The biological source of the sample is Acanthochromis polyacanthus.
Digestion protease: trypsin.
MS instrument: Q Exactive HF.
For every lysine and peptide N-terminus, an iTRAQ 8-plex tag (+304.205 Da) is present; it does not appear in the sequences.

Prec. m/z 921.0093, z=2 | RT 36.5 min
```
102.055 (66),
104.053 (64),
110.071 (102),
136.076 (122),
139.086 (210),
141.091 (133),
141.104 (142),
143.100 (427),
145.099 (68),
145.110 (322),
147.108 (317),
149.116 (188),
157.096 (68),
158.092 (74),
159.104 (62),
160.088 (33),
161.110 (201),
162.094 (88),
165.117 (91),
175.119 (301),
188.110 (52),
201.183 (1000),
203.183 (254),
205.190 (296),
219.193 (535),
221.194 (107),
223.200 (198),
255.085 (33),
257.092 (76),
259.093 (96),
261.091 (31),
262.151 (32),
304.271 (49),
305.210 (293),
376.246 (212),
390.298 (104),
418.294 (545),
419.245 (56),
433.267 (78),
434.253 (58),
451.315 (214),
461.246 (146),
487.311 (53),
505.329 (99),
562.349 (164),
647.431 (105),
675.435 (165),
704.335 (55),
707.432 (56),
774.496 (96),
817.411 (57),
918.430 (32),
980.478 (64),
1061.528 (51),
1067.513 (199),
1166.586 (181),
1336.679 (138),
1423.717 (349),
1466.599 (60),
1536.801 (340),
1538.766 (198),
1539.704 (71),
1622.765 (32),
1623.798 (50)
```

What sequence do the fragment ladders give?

Taking the precursor at m/z 921.0093 with its charge of 2+, we get a neutral mass of 1840.004 Da.

y ions read from the C-terminal end; the starting point is water plus a proton (19.018):
y1 175.119: +156.101 = R
y2 262.151: +87.032 = S
y4 461.246: +199.095 = perhaps A + Q (order unknown)
y6 704.335: +243.089 = perhaps D + Q, or E + N, or G + W (order unknown)
y7 817.411: +113.076 = L/I
y8 980.478: +163.067 = Y
y9 1067.513: +87.035 = S
y10 1166.586: +99.073 = V
y12 1336.679: +170.093 = perhaps A + V, or G + L/I (order unknown)
y13 1423.717: +87.038 = S
From the final y ion to the whole peptide (MH+): 417.29 = L/I with the terminal +304.21

b ladder from the N-terminus, baseline proton = 1.007:
b1 418.294: +417.287 = L/I with the terminal +304.21
b2 505.329: +87.035 = S
b3 562.349: +57.020 = G
b4 675.435: +113.086 = L/I
b5 774.496: +99.061 = V

Reading, N- to C-terminus: LSGLVSYL{243.089}{199.095}SR (unresolved stretches are given as masses). L = Leu or Ile.

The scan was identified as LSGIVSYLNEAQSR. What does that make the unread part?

243.089: NE, 243.086 by calculation
199.095: AQ, 199.096 by calculation
Whole peptide: calculated 1840.000 Da, measured 1840.004.

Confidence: very high
Explained peaks:
102.055 → immonium E
136.076 → immonium Y
158.092 → y1-NH3
175.119 → y1
262.151 → y2
305.210 → tag ion
390.298 → a1
418.294 → b1
461.246 → y4
487.311 → b2-H2O
505.329 → b2
562.349 → b3
675.435 → b4
704.335 → y6
774.496 → b5
817.411 → y7
980.478 → y8
1067.513 → y9
1166.586 → y10
1336.679 → y12
1423.717 → y13